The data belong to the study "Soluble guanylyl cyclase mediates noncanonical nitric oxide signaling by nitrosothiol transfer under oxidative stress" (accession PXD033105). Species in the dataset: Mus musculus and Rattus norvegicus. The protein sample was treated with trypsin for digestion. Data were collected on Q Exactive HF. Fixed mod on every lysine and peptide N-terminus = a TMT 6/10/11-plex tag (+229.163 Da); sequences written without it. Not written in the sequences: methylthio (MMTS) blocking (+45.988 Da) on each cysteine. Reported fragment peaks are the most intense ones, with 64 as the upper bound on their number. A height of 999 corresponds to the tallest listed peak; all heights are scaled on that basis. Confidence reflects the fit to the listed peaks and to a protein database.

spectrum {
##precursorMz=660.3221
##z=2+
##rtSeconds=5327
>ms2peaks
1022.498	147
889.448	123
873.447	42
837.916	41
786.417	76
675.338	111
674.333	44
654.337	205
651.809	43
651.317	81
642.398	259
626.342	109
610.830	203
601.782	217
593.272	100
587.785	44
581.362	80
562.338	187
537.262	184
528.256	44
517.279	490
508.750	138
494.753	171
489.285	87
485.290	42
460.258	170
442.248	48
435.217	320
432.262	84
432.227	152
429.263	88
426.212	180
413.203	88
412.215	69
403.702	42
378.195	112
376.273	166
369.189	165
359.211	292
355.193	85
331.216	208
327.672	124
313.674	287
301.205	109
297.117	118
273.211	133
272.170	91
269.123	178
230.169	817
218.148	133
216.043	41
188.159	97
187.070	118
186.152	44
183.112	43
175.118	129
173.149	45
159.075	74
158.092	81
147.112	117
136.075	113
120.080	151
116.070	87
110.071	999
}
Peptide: ETGHTNFGEV (confidence 99%)
PTMs: only the fixed ones | Calculated monoisotopic mass: 1318.6356 Da | Precursor error: -4.5 ppm | Bonds covered: 9 of 9 | Measured neutral mass: 1318.630 Da | Order not fixed by the main ion series: none
Fragment annotation: 359.21 b1, 460.26 b2, 517.28 b3, 654.34 b4, 378.20 b5²⁺, 435.22 b6²⁺, 508.75 b7²⁺, 537.26 b8²⁺, 601.78 b9²⁺, 442.25 b2-H2O, 369.19 b5-H2O²⁺, 426.21 b6-H2O²⁺, 528.26 b8-H2O²⁺, 593.27 b9-NH3²⁺, 331.22 a1, 432.26 a2, 489.29 a3, 626.34 a4, 651.32 p-H2O²⁺, 651.81 p-NH3²⁺, 159.08 int. TG, 187.07 int. GE, 110.07 Imm-H, 120.08 Imm-F, 230.17 whole tag